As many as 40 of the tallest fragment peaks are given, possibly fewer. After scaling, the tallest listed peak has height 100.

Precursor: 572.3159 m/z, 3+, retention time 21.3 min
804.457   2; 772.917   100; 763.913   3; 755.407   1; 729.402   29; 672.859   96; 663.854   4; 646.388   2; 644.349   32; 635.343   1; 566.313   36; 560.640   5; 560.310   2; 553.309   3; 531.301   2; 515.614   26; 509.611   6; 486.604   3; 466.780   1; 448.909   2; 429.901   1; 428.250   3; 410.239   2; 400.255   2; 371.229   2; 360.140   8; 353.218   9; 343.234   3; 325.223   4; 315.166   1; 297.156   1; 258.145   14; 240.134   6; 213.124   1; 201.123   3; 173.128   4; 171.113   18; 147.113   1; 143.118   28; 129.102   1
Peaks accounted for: 129.10 [y1-H2O], 143.12 [a2], 147.11 [y1], 171.11 [b2], 173.13 [LS-CO internal], 201.12 [LS internal], 240.13 [b3-H2O], 258.15 [b3], 297.16 [EKG-H2O internal], 315.17 [EKG internal], 343.23 [a4], 353.22 [b4-H2O], 371.23 [b4], 400.26 [a5], 410.24 [b5-H2O], 428.25 [b5], 466.78 [y9^2+], 486.60 [y14^3+], 515.61 [y15^3+], 531.30 [y10^2+], 553.31 [y16^3+], 566.31 [prec-H2O^3+], 635.34 [y12-H2O^2+], 644.35 [y12^2+], 646.39 [y6], 663.85 [y13-H2O^2+], 672.86 [y13^2+], 729.40 [y14^2+], 763.91 [y15-H2O^2+], 772.92 [y15^2+], 804.46 [y8]
Interpretation: GLSLGPEEKGTSGVQKK
Estimated confidence: almost certain, 99%
Theoretical neutral mass: 1713.9261 Da | Mass error: -0.1 ppm | Backbone bonds with an ion: 10 of 16 | Measured neutral mass: 1713.926 Da

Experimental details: Sample details: run type: standard. The experiment used HCD for fragmentation. The sample consists of synthetic peptides.